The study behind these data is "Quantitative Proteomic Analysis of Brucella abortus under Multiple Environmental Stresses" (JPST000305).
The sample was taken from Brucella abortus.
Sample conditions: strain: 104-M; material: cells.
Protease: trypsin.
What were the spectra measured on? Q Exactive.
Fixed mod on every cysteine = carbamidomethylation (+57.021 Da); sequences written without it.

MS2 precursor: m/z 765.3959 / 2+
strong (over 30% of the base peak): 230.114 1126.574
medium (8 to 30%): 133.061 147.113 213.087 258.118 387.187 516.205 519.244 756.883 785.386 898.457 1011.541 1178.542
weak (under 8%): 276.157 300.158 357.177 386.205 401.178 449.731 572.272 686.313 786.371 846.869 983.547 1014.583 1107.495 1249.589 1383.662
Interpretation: REDDGIVLIDQEK
Confidence in the match: 0.99
Modified residues: none
Elemental formula: C64H108N18O25
Theoretical neutral mass: 1528.7733 Da
Error: +2.6 ppm
Intensity explained: 55%
Bond coverage: 9 of 12
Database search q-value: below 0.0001
Protein match: NarH, respiratory nitrate reductase, beta subunit (narH, Q577B3)
Neutral mass: 1528.777 Da
Fragment annotation:
1126.574,b10
785.386,b7
898.457,b8
516.205,b4
519.244,y4
756.883,precursor-NH3 2+
387.187,y3-NH3
1011.541,b9
147.113,y1
1383.662,b12
983.547,a9
1014.583,y9
386.205,y3-H2O
401.178,b3
449.731,b8 2+
686.313,b6
276.157,y2
357.177,int IDQ